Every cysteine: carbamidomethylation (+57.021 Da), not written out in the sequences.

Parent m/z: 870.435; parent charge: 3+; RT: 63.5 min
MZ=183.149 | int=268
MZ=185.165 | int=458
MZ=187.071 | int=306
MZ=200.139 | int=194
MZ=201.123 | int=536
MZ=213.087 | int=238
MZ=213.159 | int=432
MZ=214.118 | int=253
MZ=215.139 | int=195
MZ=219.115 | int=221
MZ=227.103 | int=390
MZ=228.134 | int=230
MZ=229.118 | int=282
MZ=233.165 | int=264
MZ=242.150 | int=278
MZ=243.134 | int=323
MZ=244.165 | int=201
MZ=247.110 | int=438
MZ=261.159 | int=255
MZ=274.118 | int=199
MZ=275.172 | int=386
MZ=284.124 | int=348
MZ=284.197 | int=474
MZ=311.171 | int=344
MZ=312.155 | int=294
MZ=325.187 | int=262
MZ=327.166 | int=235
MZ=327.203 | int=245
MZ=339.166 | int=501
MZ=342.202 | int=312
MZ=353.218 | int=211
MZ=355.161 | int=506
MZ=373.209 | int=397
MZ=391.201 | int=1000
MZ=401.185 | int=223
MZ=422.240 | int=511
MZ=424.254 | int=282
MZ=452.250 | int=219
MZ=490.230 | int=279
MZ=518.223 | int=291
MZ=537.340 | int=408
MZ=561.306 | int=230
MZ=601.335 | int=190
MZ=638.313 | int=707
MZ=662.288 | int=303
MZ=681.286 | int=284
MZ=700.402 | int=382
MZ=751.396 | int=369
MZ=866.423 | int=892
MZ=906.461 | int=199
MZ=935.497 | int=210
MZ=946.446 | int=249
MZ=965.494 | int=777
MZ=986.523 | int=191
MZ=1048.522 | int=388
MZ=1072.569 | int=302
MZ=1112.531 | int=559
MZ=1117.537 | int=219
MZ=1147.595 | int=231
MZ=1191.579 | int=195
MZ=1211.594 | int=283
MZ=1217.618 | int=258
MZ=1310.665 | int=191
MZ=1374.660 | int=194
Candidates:
- LGLAYTVPQ(deam)GAYYVM(ox)VDISEFGAK	95%
Chemical formula: C121H181N25O37S
Explained intensity: 44%
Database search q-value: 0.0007
Taxon: Acetivibrio thermocellus
Measured neutral mass: 2608.283 Da
Peak labels: 866.423 = y8 | 965.494 = y9 | 638.313 = y6 | 1112.531 = y10 | 201.123 = y2-NH3 | 422.240 = y4 | 355.161 = PQ(deam)GA internal | 284.197 = b3 | 275.172 = y3 | 700.402 = b7-H2O | 751.396 = y7 | 284.124 = PQ(deam)G internal | 1072.569 = b11 | 518.223 = PQ(deam)GAY internal | 681.286 = PQ(deam)GAYY internal | 1211.594 = y11 | 242.150 = GLA internal | 1217.618 = b12-H2O | 946.446 = y17++ | 1147.595 = y11-CH4SO | 200.139 = y2-H2O | 1374.660 = y12 | 1310.665 = y12-CH4SO | 601.335 = b6-H2O

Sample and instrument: Conditions of this sample: organism: SEM1b microbial consortium (Ruminiclostridium thermocellum, Coprothermobacter proteolyticus, Methanothermobacter thermautotrophicus and others); material: cells from culture; medium: spruce cellulose medium; time: 23 h. Enzymatic digestion was performed using trypsin. The mass spectrometer used was Q Exactive, with HCD as the fragmentation method.